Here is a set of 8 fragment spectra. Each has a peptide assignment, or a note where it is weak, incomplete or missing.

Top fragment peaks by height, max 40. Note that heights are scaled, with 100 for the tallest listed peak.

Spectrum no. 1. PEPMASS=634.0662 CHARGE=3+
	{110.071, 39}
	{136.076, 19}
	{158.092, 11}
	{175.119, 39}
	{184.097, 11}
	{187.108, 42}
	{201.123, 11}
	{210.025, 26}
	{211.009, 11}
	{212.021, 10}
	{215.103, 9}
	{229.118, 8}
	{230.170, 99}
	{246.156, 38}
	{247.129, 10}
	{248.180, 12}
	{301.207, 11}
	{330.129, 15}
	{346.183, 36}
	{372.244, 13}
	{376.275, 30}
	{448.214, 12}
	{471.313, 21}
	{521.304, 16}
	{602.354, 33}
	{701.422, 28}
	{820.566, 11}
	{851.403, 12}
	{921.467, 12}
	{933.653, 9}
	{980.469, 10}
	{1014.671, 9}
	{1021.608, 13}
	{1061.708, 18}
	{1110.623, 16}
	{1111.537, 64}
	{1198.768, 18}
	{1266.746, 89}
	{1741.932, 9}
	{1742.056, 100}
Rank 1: (tmt)-AAVMVHQLSK(tmt)K(tmt) picked at isotope +1
Est. probability: 99%
Formula: C77[13C]12H154N19[15N]3O20S
Protein: Catenin beta-1 (CTNNB1, P35222)
Species: Homo sapiens
Ion assignments: [(110.07, "imm. H"), (230.17, "whole tag"), (301.21, "b1"), (372.24, "b2"), (376.28, "y1"), (471.31, "b3"), (602.35, "b4"), (701.42, "b5"), (820.57, "y3"), (933.65, "y4"), (1061.71, "y5"), (1198.77, "y6")]

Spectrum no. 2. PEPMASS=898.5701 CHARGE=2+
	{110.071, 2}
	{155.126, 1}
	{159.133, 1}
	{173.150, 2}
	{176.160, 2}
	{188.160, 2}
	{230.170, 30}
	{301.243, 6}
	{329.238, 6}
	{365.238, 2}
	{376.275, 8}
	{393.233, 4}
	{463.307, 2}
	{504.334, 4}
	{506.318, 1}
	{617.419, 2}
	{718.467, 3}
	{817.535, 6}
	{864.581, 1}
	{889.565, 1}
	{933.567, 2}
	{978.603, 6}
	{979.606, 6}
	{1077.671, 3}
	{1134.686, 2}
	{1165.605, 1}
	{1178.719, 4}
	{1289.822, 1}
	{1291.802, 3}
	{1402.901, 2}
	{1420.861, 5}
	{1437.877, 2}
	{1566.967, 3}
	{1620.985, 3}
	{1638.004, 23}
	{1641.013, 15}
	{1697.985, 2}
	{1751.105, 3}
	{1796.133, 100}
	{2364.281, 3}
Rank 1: (tmt)-YLK(tmt)DVTLQK(tmt) picked at isotope +1
Est. probability: 99%
Formula: C75[13C]12H146N15[15N]3O21
Protein: Large ribosomal subunit protein uL22 (RPL17, P18621)
Species: Homo sapiens
Ion assignments: [(230.17, "whole tag"), (365.24, "a1"), (376.28, "y1"), (393.23, "b1"), (504.33, "y2"), (506.32, "b2"), (617.42, "y3"), (718.47, "y4"), (817.54, "y5"), (978.60, "b4"), (979.61, "b4 iso1"), (1077.67, "b5"), (1178.72, "b6"), (1289.82, "y7"), (1291.80, "b7"), (1402.90, "y8")]

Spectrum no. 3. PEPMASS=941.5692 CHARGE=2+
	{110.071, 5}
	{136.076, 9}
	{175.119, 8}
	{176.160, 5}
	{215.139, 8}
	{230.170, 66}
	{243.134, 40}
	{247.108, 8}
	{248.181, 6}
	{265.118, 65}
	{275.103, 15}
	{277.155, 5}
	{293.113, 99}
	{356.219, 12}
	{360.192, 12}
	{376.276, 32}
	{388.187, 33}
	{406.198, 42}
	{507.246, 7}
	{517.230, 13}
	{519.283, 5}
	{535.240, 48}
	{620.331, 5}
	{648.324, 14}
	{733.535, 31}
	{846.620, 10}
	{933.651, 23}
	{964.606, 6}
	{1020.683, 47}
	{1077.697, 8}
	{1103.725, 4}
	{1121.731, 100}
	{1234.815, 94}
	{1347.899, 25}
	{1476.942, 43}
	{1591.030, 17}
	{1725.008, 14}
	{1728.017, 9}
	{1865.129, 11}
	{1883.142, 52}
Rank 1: EYIEIITSSIK(tmt)K(tmt)
Est. probability: 99%
Formula: C81[13C]8H150N16[15N]2O25
Protein: Protein BRICK1 (BRK1, Q8WUW1)
Species: Homo sapiens
Ion assignments: [(136.08, "imm. Y"), (215.14, "internal IT"), (230.17, "whole tag"), (243.13, "internal IE"), (265.12, "a2"), (275.10, "b2-H2O"), (277.16, "internal YI"), (293.11, "b2"), (356.22, "internal IEI"), (376.28, "y1"), (388.19, "b3-H2O"), (406.20, "b3"), (507.25, "a4"), (517.23, "b4-H2O"), (519.28, "internal YIEI"), (535.24, "b4"), (620.33, "a5"), (648.32, "b5"), (733.54, "y2"), (846.62, "y3"), (933.65, "y4"), (1020.68, "y5"), (1103.73, "y6-H2O"), (1121.73, "y6"), (1234.82, "y7"), (1347.90, "y8"), (1476.94, "y9")]

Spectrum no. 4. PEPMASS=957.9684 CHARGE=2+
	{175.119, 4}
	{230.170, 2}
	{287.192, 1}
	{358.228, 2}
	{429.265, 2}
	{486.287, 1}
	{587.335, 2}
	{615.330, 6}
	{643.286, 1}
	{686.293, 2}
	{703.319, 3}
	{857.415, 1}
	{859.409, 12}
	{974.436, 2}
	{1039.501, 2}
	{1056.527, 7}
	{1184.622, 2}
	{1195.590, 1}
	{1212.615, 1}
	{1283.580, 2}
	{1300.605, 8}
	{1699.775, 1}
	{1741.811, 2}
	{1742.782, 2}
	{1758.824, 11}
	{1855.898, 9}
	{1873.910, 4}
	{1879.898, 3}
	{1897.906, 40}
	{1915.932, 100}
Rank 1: (tmt)-GAAGEP(ox)GRDGVP(ox)GGP(ox)GMR
Est. probability: 55%
Other contenders: (tmt)-GAAGEP(ox)GRDGVP(ox)GGPGM(ox)R, probability 10%; (tmt)-GAAGEP(ox)GRDGVPGGP(ox)GM(ox)R, probability 10%; another sequence or form, probability 25%
The peaks do not settle the modification site.
Ion assignments, assuming the first: [(175.12, "y1"), (230.17, "whole tag"), (287.19, "b1"), (358.23, "b2"), (429.27, "b3"), (486.29, "b4"), (587.34, "a5"), (615.33, "b5"), (686.29, "y7-NH3"), (703.32, "y7"), (859.41, "y9"), (974.44, "y10"), (1039.50, "b9-NH3"), (1056.53, "b9"), (1184.62, "a11"), (1195.59, "b11-NH3"), (1212.62, "b11"), (1283.58, "y13-NH3"), (1300.61, "y13")]

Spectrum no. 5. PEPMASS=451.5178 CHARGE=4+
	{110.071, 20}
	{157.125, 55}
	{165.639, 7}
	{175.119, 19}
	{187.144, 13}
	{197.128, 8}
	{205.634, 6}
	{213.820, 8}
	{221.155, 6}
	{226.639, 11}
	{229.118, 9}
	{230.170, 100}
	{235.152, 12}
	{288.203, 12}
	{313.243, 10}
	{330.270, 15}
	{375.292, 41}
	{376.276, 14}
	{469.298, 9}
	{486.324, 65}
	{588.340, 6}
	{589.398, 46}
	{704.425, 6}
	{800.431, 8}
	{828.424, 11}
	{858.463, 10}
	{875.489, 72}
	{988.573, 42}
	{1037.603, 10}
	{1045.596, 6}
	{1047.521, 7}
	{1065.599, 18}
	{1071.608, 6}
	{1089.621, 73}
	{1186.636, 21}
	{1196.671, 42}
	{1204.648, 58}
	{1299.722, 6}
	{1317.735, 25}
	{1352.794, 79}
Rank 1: (tmt)-KQLDTLGNDK(tmt)GR
Est. probability: 95%
Formula: C71[13C]8H137N21[15N]2O24
Protein: Keratin, type II cytoskeletal 4 (KRT4, P19013)
Species: Homo sapiens
Ion assignments: [(175.12, "y1"), (229.12, "internal LD"), (230.17, "whole tag"), (235.15, "b2-NH3 2+"), (330.27, "a1"), (469.30, "b2-NH3"), (486.32, "b2"), (589.40, "y3"), (704.43, "y4"), (858.46, "y6-NH3"), (875.49, "y6"), (988.57, "y7"), (1071.61, "y8-H2O"), (1089.62, "y8"), (1186.64, "y9-H2O"), (1204.65, "y9"), (1299.72, "y10-H2O"), (1317.74, "y10")]

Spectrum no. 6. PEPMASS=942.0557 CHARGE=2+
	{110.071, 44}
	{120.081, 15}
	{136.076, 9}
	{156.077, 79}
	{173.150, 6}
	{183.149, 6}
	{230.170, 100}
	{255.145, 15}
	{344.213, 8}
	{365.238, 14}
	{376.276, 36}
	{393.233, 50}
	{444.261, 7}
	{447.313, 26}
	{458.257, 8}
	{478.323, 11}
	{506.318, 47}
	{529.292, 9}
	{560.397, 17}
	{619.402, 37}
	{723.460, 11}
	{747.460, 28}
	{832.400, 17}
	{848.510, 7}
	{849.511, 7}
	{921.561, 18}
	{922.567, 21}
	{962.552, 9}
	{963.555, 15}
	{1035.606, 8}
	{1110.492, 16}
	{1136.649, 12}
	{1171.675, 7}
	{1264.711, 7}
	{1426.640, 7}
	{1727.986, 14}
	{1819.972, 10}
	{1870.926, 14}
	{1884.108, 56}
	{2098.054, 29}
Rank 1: (tmt)-YLLQTNPTYLAK(tmt)
Est. probability: 99%
Formula: C83[13C]8H145N17[15N]2O23
Protein: Ras GTPase-activating-like protein IQGAP1 (IQGAP1, P46940)
Species: Homo sapiens
Ion assignments: [(136.08, "imm. Y"), (230.17, "whole tag"), (365.24, "a1"), (376.28, "y1"), (393.23, "b1"), (447.31, "y2"), (478.32, "a2"), (506.32, "b2"), (560.40, "y3"), (619.40, "b3"), (723.46, "y4"), (747.46, "b4"), (848.51, "b5"), (849.51, "b5 iso1"), (921.56, "y6"), (962.55, "b6"), (1035.61, "y7"), (1136.65, "y8"), (1264.71, "y9")]

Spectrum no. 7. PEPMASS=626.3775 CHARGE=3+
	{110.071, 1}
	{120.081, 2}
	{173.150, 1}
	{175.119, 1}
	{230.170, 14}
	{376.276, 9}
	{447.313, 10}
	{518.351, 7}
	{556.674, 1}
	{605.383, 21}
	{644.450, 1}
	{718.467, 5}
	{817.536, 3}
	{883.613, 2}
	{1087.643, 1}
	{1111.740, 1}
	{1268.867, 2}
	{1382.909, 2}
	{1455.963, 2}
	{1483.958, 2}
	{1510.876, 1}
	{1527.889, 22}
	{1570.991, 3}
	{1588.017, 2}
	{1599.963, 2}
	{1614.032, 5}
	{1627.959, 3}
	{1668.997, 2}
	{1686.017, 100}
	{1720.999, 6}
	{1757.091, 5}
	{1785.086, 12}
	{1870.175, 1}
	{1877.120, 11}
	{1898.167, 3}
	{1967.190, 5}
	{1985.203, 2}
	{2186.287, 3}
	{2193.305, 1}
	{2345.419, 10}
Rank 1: (tmt)-EEEIK(tmt)VLSDK(tmt)
Est. probability: 45%
Other contenders: (tmt)-EEK(tmt)VRASGDAK(tmt), probability 10%; another sequence or form, probability 45%
Another sequence also explains some of the peaks.
Ion assignments, assuming the first: [(230.17, "whole tag"), (376.28, "y1"), (1087.64, "b5"), (1877.12, "prec")]

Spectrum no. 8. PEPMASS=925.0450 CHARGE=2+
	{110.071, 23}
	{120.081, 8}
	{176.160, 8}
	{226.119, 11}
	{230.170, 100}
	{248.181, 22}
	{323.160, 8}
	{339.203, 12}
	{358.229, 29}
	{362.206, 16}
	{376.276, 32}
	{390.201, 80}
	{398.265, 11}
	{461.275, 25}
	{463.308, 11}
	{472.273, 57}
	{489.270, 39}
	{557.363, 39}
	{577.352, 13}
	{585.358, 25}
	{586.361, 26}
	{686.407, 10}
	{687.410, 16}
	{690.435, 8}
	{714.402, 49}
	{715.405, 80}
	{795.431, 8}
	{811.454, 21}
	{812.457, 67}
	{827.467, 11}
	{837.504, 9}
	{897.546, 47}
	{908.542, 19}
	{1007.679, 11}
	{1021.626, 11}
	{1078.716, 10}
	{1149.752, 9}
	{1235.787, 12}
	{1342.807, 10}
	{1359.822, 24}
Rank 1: (tmt)-C(cam)VPQIIAFLNSK(tmt) picked at isotope +1
Est. probability: 99%
Formula: C79[13C]8H144N18[15N]2O21S
Protein: E3 UFM1-protein ligase 1 (UFL1, O94874)
Species: Homo sapiens
Ion assignments: [(120.08, "imm. F"), (230.17, "whole tag"), (339.20, "internal PQI"), (362.21, "a1"), (376.28, "y1"), (390.20, "b1"), (461.28, "a2"), (463.31, "y2"), (489.27, "b2"), (577.35, "y3"), (690.44, "y4"), (827.47, "b5"), (837.50, "y5"), (908.54, "y6"), (1021.63, "y7"), (1342.81, "y10-NH3"), (1359.82, "y10")]

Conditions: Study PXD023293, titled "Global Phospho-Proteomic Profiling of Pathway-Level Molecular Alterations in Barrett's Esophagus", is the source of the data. The sample is from Homo sapiens. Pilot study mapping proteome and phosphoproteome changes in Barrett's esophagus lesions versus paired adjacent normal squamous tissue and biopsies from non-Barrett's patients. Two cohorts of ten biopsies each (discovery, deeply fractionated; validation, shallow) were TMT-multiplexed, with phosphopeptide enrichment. The enzyme used for digestion was trypsin. What were the spectra measured on? Q Exactive HF-X. Note that fragments of known charge are reported as if singly charged.